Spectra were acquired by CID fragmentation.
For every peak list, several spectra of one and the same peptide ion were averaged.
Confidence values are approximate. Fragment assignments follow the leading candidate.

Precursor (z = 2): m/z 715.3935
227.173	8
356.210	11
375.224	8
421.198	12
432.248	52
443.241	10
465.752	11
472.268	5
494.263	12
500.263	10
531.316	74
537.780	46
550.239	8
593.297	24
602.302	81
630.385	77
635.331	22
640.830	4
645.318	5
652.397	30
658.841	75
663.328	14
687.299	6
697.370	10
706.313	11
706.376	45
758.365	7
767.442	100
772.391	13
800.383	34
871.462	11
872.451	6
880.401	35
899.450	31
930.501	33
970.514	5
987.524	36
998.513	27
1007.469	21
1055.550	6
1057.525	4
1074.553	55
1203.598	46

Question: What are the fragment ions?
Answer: 375.224 y3 +TVR, 432.248 y4 +G, 531.316 y5 +V, 630.385 y6 +V, 767.442 y7 +H, 930.501 y8 +Y, 465.752 y8++, 987.524 y9 +G, 494.263 y9++, 1074.553 y10 +S, 537.780 y10++, 1203.598 y11 +E, 602.302 y11++, 658.841 y12++ +L, 227.173 b2 +LL, 356.210 b3 +E, 443.241 b4 +S, 500.263 b5 +G, 663.328 b6 +Y, 800.383 b7 +H, 899.450 b8 +V, 998.513 b9 +V, 1055.550 b10 +G, 1057.525 y10-NH3, 593.297 y11-H2O++, 645.318 b6-H2O, 472.268 a5, 635.331 a6, 772.391 a7, 871.462 a8, 970.514 a9, 706.376 prec-H2O++, 872.451 a8 isotope

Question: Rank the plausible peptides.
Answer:
1. LLESGYHVVGTVR (confidence 0.99)